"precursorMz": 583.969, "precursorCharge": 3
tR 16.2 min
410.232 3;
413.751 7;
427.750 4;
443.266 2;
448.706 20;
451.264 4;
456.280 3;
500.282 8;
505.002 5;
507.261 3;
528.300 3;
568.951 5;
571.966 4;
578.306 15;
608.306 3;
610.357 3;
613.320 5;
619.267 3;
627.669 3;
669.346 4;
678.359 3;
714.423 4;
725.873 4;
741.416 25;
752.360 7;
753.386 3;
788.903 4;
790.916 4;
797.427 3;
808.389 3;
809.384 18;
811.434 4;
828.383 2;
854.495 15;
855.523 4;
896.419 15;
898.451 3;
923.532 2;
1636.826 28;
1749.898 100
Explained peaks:
507.261 y4
608.306 y5
752.360 y7
809.384 y8
896.419 y9
448.706 y9^2
669.346 y13^2
725.873 y14^2
1636.826 y16
741.416 b7
854.495 b8
427.750 b8^2
528.300 b11^2
923.532 b9-H2O
613.320 b13-H2O^2
578.306 parent-NH3^3
1749.898 parent
Shortlist: {"LGELKEAISGGSTQTMK": 0.99}
PTMs: none | Formula: C73H128N20O27S | Calculated mass: 1748.8978 Da | Matched intensity: 76% | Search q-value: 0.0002 | Precursor neutral mass: 1748.885 Da | Stretches of unproven order: G2-E3, K5-A7, Q14-K17

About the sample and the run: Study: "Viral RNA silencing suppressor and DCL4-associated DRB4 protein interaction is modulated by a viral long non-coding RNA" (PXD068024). Sample organism: Nicotiana benthamiana. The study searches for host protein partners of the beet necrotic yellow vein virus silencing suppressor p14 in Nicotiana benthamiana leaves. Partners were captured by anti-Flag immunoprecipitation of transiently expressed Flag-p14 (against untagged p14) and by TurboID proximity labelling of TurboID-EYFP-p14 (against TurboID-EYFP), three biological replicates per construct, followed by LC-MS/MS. Sample details: material: leaf; treatment: TurboID-EYFP-p14 (bait); extract: streptavidin enrichment of biotinylated proteins; dose: 200 µM biotin; time: 40 h post-infiltration plus 6 h biotin; method: timsTOF Pro 2, DDA. Proteolysis: trypsin.